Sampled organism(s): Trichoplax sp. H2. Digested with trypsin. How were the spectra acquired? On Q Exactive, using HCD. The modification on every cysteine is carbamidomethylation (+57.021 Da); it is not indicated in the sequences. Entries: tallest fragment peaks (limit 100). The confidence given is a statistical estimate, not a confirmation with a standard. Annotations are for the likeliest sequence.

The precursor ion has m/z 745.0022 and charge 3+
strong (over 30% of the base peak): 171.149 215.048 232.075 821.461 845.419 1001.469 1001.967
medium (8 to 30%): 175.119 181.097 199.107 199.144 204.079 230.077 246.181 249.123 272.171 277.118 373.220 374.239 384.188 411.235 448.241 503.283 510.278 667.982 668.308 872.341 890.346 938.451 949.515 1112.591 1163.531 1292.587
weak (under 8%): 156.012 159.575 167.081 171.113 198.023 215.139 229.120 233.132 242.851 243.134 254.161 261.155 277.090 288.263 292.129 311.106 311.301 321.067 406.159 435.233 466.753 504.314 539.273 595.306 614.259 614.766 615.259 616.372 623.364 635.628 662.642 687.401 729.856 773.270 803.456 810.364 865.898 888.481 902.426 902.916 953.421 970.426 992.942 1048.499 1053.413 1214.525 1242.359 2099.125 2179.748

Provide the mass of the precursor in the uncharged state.
Neutral mass: 2231.985 Da; formula: (m/z − 1.00728) × 3.

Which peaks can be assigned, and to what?
175.119 (y1 +R), 272.171 (y2 +P), 373.220 (y3 +T), 510.278 (y4 +H), 623.364 (y5 +L), 821.461 (y7 +PT), 411.235 (y7^2+), 949.515 (y8 +Q), 1112.591 (y9 +Y), 729.856 (y12^2+ +CSV), 902.426 (y15^2+ +GQC), 635.628 (y16^3+ +T), 1001.469 (y17^2+ +P), 667.982 (y17^3+), 232.075 (b2 +AC), 615.259 (b6), 254.161 (y2-H2O), 803.456 (y7-H2O), 466.753 (y8-NH3^2+), 992.942 (y17-NH3^2+), 204.079 (a2), 384.188 (internal PTGQ), 1001.967 (y17^2+ isotope)

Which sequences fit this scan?
1) ACPTGQCCSVYQPTLHTPR | near certain, 99%